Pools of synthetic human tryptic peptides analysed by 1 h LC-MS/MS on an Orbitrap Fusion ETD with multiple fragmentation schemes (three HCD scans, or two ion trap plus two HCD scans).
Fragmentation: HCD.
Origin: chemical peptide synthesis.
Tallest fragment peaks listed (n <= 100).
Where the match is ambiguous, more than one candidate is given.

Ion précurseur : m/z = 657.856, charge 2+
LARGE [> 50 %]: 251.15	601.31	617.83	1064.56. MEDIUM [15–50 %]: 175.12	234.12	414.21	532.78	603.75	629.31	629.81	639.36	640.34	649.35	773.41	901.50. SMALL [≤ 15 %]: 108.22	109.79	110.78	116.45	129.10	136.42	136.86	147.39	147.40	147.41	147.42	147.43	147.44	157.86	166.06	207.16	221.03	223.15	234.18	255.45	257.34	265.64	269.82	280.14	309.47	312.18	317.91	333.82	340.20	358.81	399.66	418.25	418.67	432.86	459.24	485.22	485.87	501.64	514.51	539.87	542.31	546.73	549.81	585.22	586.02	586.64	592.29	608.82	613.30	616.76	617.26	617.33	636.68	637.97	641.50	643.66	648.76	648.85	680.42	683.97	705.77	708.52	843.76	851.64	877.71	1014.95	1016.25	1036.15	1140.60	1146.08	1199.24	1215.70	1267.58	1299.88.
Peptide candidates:
#1 LHYKNSIFHR: very high, 99%
PTMs: none
Molecular formula: C61H91N19O14
Theoretical neutral mass: 1313.6993 Da
Share of listed intensity explained: 45%
Cleavages seen: 7 of 9
Precursor neutral mass: 1313.697 Da
Fragment ions:
175.12  y1
223.15  a2
251.15  b2
312.18  y2
414.21  b3
459.24  y3
532.78  y8^2
542.31  b4
601.31  y9^2
648.85  p-H2O^2
649.35  p-NH3^2
773.41  y6
901.50  y7
1064.56  y8
1140.60  b9